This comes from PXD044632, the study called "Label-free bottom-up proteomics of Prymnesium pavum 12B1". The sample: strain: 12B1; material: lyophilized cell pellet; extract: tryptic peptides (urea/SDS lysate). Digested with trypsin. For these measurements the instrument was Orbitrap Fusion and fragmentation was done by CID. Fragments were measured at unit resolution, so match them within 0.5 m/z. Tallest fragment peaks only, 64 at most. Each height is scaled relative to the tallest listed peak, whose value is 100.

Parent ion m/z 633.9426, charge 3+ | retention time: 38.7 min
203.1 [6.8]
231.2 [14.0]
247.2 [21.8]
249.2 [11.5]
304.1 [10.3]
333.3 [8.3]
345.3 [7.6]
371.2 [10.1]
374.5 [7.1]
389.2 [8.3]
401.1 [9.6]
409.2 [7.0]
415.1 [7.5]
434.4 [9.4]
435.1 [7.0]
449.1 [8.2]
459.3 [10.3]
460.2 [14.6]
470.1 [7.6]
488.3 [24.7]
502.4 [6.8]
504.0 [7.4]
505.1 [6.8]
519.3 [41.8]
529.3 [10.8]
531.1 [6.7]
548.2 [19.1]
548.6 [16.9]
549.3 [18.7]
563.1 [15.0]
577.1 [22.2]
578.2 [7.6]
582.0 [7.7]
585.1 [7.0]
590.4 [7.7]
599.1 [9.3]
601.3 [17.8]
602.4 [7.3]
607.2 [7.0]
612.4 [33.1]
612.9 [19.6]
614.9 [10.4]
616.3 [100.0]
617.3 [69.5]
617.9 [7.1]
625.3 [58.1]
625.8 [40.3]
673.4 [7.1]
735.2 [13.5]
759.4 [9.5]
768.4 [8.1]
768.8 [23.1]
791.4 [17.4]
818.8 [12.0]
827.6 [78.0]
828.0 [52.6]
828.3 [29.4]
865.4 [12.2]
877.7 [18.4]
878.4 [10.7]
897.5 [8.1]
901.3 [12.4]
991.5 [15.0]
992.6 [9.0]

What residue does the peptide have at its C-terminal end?
Q, that is, glutamine.

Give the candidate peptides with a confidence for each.
  VM[Oxidation]GQNMVSESDMGKDKQ [almost certain, 99%]

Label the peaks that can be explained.
247.2 b2 | 304.1 b3 | 415.1 b4-NH3 | 519.3 y9++ | 529.3 b5-NH3 | 563.1 y10++ | 612.4 y11++ | 735.2 y13++ | 759.4 b7-NH3 | 827.6 y15++ | 877.7 b16++ | 901.3 y16++

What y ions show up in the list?
y9, y10, y11, y13, y15 and y16.

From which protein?
NAD-dependent epimerase/dehydratase domain-containing protein (AB1Y20_003681, A0AB34J5H8), residues 348 to 364.